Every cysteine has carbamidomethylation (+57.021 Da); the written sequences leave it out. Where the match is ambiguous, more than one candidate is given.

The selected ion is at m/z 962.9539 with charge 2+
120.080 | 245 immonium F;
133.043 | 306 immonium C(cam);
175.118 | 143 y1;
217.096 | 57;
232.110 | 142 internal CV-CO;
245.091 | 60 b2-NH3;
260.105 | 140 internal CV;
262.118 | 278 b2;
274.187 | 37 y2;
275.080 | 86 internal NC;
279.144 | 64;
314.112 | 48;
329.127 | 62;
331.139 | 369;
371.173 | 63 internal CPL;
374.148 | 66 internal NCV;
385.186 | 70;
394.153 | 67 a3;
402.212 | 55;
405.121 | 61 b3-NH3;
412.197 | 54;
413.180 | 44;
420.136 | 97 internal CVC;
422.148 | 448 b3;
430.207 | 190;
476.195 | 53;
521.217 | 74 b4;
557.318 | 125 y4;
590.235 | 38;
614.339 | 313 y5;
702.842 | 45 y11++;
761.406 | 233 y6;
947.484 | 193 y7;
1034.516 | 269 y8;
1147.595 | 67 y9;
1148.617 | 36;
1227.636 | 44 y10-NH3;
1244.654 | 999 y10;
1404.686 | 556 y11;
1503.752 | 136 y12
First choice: FNCVCPLSWFGPWVR
Probability: 99%
Not ruled out: none close
Modified residues: only the fixed ones
Calculated monoisotopic mass: 1923.8913 Da
Bonds covered: 12 of 14
Protein's organism: Homo sapiens
Measured neutral mass: 1923.893 Da

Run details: Sample species: Homo sapiens. Peptide fragmentation: HCD.